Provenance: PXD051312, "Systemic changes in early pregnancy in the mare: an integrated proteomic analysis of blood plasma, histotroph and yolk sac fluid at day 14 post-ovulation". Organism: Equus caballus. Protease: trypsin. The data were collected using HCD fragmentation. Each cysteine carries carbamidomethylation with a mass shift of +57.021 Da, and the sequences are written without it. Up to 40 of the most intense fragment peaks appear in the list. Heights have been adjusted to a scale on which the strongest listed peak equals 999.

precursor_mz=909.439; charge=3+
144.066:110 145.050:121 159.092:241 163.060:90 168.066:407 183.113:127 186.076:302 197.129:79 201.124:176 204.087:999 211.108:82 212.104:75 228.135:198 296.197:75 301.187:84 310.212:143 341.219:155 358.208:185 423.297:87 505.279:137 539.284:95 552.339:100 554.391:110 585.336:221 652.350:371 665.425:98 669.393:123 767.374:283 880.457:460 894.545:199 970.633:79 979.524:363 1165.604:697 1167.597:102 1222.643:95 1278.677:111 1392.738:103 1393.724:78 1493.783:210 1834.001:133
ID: unassigned